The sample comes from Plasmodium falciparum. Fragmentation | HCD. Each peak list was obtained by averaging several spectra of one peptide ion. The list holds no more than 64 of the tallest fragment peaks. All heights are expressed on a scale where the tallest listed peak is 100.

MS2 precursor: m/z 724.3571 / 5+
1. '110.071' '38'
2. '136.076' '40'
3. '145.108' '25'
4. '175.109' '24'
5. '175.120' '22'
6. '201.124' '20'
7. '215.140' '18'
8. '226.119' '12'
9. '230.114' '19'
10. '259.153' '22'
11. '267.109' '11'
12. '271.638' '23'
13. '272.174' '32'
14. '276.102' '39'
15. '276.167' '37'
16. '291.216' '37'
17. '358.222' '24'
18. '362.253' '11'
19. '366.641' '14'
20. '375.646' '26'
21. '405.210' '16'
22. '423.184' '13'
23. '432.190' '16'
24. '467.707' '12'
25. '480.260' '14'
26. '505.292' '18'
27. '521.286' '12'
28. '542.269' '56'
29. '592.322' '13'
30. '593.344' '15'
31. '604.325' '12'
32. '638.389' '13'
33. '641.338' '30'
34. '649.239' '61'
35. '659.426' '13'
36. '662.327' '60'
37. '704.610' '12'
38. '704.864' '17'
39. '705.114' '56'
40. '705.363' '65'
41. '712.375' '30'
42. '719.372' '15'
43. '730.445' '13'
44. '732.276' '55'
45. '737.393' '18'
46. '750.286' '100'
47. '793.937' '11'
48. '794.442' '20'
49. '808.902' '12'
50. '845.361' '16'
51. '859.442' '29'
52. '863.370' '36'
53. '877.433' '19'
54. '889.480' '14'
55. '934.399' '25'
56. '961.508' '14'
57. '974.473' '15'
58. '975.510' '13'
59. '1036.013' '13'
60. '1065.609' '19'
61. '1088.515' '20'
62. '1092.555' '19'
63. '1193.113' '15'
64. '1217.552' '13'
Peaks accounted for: 175.120 y1 +R, 276.167 y2 +T, 405.210 y3 +E, 542.269 y4 +H, 271.638 y4++, 641.338 y5 +V, 712.375 y6 +A, 859.442 y7 +F, 974.473 y8 +D, 1088.515 y9 +N, 1217.552 y10 +E, 1036.013 y16++, 1092.555 y17++ +L, 649.239 b5, 750.286 b6 +T, 863.370 b7 +L, 934.399 b8 +A, 732.276 b6-H2O, 845.361 b7-H2O, 201.124 SL internal, 215.140 TL internal, 230.114 TQ internal, 267.109 HE internal, 358.222 LLM internal, 110.071 imm H, 145.108 intact tag
Peptide matches:
1) [iTRAQ4plex]-GDC[Carbamidomethyl]GDTLAATQSLLMK[iTRAQ4plex]HEALENDFAVHETR | very high
Modifications: an iTRAQ 4-plex tag on the N-terminus, carbamidomethylation on C3 and an iTRAQ 4-plex tag on K16 | Calculated mass: 3616.7494 Da